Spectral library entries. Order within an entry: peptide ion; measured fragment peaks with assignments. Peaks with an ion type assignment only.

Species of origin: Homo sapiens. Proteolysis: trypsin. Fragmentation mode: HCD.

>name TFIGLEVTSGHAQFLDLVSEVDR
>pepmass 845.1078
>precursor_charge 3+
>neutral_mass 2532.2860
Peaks
110.073   0.065 [imm H]
120.082   0.158 [imm F]
143.119   0.031 [internal-IG-CO]
171.114   0.072 [internal-IG]
175.120   0.153 [y1]
195.088   0.023 [internal-GH]
221.130   1.000 [a2]
249.125   0.646 [b2]
261.161   0.029 [internal-FI]
290.148   0.025 [y2]
300.157   0.074 [internal-GLE]
362.208   0.065 [b3]
389.217   0.023 [y3]
399.226   0.023 [internal-GLEV]
401.219   0.068 [b4-H2O]
413.242   0.025 [internal-IGLE]
419.229   0.083 [b4]
605.293   0.243 [y5]
704.359   0.149 [y6]
764.892   0.093 [y13 2+]
793.396   0.036 [y14 2+]
817.445   0.188 [y7]
836.920   0.062 [y15 2+]
837.421   0.071 [y15 2+ iso1]
887.448   0.130 [y16 2+]
887.950   0.167 [y16 2+ iso1]
932.474   0.206 [y8]
936.982   0.190 [y17 2+]
937.483   0.249 [y17 2+ iso1]
992.491   0.063 [y18-H2O 2+]
1001.496   0.251 [y18 2+]
1045.555   0.142 [y9]
1058.041   0.073 [y19 2+]
1058.543   0.154 [y19 2+ iso1]
1077.542   0.030 [y20-H2O 2+]
1086.556   0.378 [y20 2+]
1143.094   0.119 [y21 2+]
1192.631   0.177 [y10]
1320.686   0.103 [y11]
1321.697   0.106 [y11 iso1]
1391.723   0.249 [y12]
1528.787   0.025 [y13]
1773.901   0.032 [y16]
Confidence: confident, 99%

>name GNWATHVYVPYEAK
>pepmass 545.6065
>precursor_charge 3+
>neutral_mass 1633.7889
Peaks
110.072   0.300 [imm H]
129.103   0.229 [y1-H2O]
130.087   0.147 [y1-NH3]
136.076   0.353 [imm Y]
147.114   0.158 [y1]
155.046   0.189 [b2-NH3]
159.092   0.579 [imm W]
172.072   0.133 [b2]
209.140   0.067 [internal-HV-CO]
218.151   0.373 [y2]
233.130   0.290 [internal-PY-CO]
237.135   0.108 [internal-HV]
239.114   0.195 [internal-TH]
261.125   0.266 [internal-PY]
293.113   0.053 [internal-YE]
304.162   0.211 [y5 2+]
310.151   0.142 [internal-ATH]
329.183   0.183 [y3-H2O]
338.184   0.060 [internal-THV]
347.193   0.117 [y3]
358.153   0.035 [b3]
375.178   0.028 [b7-NH3 2+]
390.169   0.291 [internal-PYE]
409.220   0.066 [internal-ATHV]
461.202   0.159 [internal-PYEA]
499.266   0.040 [internal-HVYV]
510.258   0.145 [y4]
553.295   0.197 [y9 2+]
595.303   0.058 [y10-NH3 2+]
603.813   0.139 [y10 2+]
607.312   1.000 [y5]
639.333   0.054 [y11 2+]
650.272   0.039 [b6-NH3]
706.378   0.170 [y6]
749.338   0.142 [b7-NH3]
869.444   0.339 [y7]
912.404   0.153 [b8-NH3]
929.425   0.040 [b8]
Confidence: confident, 99%

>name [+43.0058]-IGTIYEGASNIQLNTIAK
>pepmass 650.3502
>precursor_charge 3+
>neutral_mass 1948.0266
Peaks
101.072   0.084 [imm Q]
129.102   1.000 [a1]
130.086   0.077 [y1-NH3]
136.076   0.306 [imm Y]
147.113   0.120 [y1]
157.097   0.327 [b1]
200.139   0.044 [y2-H2O]
202.084   0.104 [internal-SN]
214.118   0.158 [b2]
218.149   0.210 [y2]
242.149   0.080 [internal-IQ]
265.119   0.120 [internal-YE-CO]
287.172   0.042 [a3]
293.114   0.122 [internal-YE]
297.155   0.396 [b3-H2O]
315.165   0.220 [b3]
331.235   0.043 [y3]
350.136   0.128 [internal-YEG]
410.242   0.215 [b4-H2O]
428.254   0.048 [b4]
432.283   0.053 [y4]
443.227   0.045 [internal-SNIQ]
546.327   0.159 [y5]
659.406   0.331 [y6]
770.436   0.160 [y7-NH3]
787.464   0.376 [y7]
900.558   0.106 [y8]
1014.599   0.083 [y9]
1101.630   0.125 [y10]
1229.693   0.126 [y12]
1358.739   0.103 [y13]
Confidence: confident, 99%

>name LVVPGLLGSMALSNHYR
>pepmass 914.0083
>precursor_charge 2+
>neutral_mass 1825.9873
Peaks
136.077   0.153 [imm Y]
155.083   0.101 [internal-PG]
175.121   0.053 [y1]
185.166   0.208 [a2]
213.162   0.447 [b2]
268.167   0.229 [internal-PGL]
312.232   0.070 [b3]
338.185   0.026 [y2]
381.253   0.095 [internal-PGLL]
579.391   0.031 [b6]
589.286   0.028 [y4]
624.816   0.057 [y11 2+]
676.323   0.130 [y5]
692.471   0.021 [b7]
749.392   0.060 [y14-H2O 2+]
749.882   0.158 [y14-NH3 2+]
758.396   0.981 [y14 2+]
758.898   1.000 [y14 2+ iso1]
772.381   0.021 [y6-NH3]
789.405   0.066 [y6]
799.418   0.024 [y15-NH3 2+]
807.933   0.218 [y15 2+]
860.441   0.140 [y7]
991.488   0.115 [y8]
1078.519   0.125 [y9]
1118.525   0.023 [y10-NH3]
1135.541   0.437 [y10]
1248.627   0.241 [y11]
1418.730   0.034 [y13]
1515.789   0.305 [y14]
1516.782   0.333 [y14 iso1]
Confidence: confident, 99%

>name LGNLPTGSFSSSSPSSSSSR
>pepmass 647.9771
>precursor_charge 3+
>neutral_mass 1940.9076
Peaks
120.082   0.027 [imm F]
157.098   0.088 [internal-SP-CO]
171.113   0.073 [b2]
172.072   0.020 [internal-GN]
175.119   0.121 [y1]
185.093   0.108 [internal-SP]
199.108   0.023 [internal-PT]
200.140   0.034 [internal-NL-CO]
228.134   0.016 [internal-NL]
257.162   0.029 [a3]
285.156   0.447 [b3]
345.163   0.018 [y7-H2O 2+]
349.184   0.028 [y3]
354.171   0.243 [y7 2+]
370.244   0.209 [a4]
397.685   0.021 [y8 2+]
398.240   0.115 [b4]
436.216   0.086 [y4]
523.248   0.282 [y5]
592.265   0.028 [y6-H2O]
610.280   0.402 [y6]
636.274   0.018 [y13-H2O 2+]
689.324   0.082 [y7-H2O]
707.333   1.000 [y7]
763.841   0.057 [y16-H2O 2+]
794.369   0.131 [y8]
881.399   0.071 [y9]
968.426   0.023 [y10]
Confidence: confident, 99%